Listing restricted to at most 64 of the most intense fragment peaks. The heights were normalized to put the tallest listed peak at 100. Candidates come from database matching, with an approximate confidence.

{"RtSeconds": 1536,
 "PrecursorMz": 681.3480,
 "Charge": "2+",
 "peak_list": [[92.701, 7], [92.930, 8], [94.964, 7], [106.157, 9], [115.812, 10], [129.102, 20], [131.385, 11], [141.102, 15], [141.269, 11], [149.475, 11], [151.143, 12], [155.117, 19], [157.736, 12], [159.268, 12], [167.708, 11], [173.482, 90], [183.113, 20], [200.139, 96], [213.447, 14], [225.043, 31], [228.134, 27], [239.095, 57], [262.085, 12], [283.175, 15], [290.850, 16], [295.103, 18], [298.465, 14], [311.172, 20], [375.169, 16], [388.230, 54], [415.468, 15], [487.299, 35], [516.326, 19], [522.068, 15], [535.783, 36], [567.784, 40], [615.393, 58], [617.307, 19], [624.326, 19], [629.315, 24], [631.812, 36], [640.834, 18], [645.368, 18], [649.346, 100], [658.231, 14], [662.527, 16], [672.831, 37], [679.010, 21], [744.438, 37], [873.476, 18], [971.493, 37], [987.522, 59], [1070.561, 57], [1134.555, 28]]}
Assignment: NIM[Oxidation]NEEKVNRV (firm, 99%)
Chemical formula: C55H96N18O20S | Monoisotopic mass: 1360.6769 Da | Error: +3.3 ppm | Share of listed intensity explained: 51% | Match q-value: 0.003 | From protein: Ribosomal biogenesis factor (RBIS, Q8N0T1) | Position in protein: 40-50 | Taxon: Homo sapiens | Measured neutral mass: 1360.681 Da | Order not shown by the fragments: N9-V11
Fragment assignments: 200.139 [a(2)], 228.134 [b(2)], 311.172 [b(3)-CH4SO], 375.169 [b(3)], 388.230 [y(3)], 487.299 [y(4)], 535.783 [y(9)-CH4SO++], 567.784 [y(9)++], 615.393 [y(5)], 624.326 [y(10)++], 649.346 [parent-CH4SO++], 672.831 [parent-NH3++], 744.438 [y(6)], 873.476 [y(7)], 987.522 [y(8)], 1070.561 [y(9)-CH4SO], 1134.555 [y(9)]

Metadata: Sampled organism(s): Homo sapiens. Experimental condition: run type: fraction series; strain: SK-N-MC expressing HLA-A*02:01; material: cells; health: Ewing sarcoma; treatment: interferon gamma; dose: 100 IU/mL; time: 24 h; extract: HLA class I peptides (bb7.2 immunoprecipitation); fraction: 4. Measurement was carried out with no protease digestion. Instrument: Orbitrap Fusion (fragmentation by HCD).